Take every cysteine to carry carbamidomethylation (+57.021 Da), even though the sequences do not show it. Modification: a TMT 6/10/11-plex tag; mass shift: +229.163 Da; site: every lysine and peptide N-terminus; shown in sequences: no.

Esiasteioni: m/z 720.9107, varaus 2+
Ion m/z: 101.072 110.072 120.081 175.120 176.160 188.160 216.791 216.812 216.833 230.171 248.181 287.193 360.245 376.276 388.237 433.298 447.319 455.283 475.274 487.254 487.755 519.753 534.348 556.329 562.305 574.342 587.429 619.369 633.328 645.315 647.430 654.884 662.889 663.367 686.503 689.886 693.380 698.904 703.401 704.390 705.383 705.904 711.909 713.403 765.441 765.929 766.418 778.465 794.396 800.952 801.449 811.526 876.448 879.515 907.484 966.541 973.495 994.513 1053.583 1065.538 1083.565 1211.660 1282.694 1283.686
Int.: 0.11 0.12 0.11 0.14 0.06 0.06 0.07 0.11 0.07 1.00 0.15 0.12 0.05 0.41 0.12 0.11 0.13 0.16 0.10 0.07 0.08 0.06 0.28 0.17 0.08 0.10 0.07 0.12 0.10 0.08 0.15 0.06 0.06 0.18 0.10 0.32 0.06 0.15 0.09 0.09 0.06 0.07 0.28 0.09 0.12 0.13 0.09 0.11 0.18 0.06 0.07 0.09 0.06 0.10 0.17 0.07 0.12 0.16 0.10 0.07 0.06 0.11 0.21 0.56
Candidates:
1) GTSSTMLSAK | 0.99
Mods: only the fixed ones
Formula: C55[13C]8H111N13[15N]2O20S
Calculated mass: 1439.8060 Da
Mass error: +0.6 ppm
Protein: Large ribosomal subunit protein mL37 (Mrpl37, Q6AXT0)
Protein positions: 224-233
Protein's organism: Rattus norvegicus
Observed mass: 1439.807 Da
Annotated peaks: y1 at 376.276 | y2 at 447.319 | y3 at 534.348 | y4 at 647.430 | y5 at 778.465 | y6 at 879.515 | y7 at 966.541 | y8 at 1053.583 | b1 at 287.193 | b2 at 388.237 | b3 at 475.274 | b4 at 562.305 | b6 at 794.396 | b7 at 907.484 | b8 at 994.513 | b9 at 1065.538 | a2 at 360.245 | precursor-H2O^2 at 711.909 | intact tag at 230.171

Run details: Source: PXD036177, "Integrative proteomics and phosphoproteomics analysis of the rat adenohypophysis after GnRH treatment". The sample under study is from Rattus norvegicus. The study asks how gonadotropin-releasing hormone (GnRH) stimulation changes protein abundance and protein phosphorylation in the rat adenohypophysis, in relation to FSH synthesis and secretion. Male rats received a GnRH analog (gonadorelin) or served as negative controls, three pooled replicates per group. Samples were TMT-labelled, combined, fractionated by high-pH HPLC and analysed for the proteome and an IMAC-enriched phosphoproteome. Experimental condition: material: adenohypophysis; multiplexed conditions: negative control and GnRH (gonadorelin) treated. Proteolysis: trypsin. Run on Q Exactive HF, fragmented with HCD.